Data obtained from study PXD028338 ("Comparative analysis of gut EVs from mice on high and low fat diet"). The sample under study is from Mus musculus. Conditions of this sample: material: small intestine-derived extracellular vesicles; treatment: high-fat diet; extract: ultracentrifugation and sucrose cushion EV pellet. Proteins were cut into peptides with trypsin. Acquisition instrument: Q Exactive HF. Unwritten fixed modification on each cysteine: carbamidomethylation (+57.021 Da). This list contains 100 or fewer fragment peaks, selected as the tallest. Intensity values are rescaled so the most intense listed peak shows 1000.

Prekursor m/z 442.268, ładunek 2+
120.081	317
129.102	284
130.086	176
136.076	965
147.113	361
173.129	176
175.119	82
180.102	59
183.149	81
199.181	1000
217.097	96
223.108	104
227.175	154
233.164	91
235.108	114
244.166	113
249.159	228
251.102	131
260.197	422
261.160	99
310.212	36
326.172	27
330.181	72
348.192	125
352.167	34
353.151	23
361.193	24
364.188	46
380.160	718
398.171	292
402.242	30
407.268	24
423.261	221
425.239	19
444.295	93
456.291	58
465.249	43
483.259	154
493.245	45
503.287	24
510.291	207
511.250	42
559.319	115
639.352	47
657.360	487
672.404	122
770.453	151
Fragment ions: 120.081 Imm-F | 129.102 y(1)-H2O | 130.086 y(1)-NH3 | 136.076 Imm-Y | 147.113 y(1) | 199.181 a(2) | 217.097 int(FS-H2O) | 223.108 int(SY-CO) | 227.175 b(2) | 233.164 int(IF-CO) | 235.108 int(FS) | 251.102 int(SY) | 260.197 y(2) | 261.160 int(IF) | 330.181 int(IFS-H2O) | 348.192 int(IFS) | 364.188 int(SYI) | 380.160 int(FSY-H2O) | 398.171 int(FSY) | 423.261 y(3) | 510.291 y(4) | 639.352 y(5)-H2O | 657.360 y(5)
Matches:
  IIFSYIK, almost certain, 99%
Modifications: none | Chemical formula: C45H70N8O10 | Calculated monoisotopic mass: 882.5215 Da | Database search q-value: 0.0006 | Protein: CUB and zona pellucida-like domain-containing protein 1 (Cuzd1, P70412) | Taxon: Mus musculus | Observed mass: 882.521 Da | Order taken from the database: none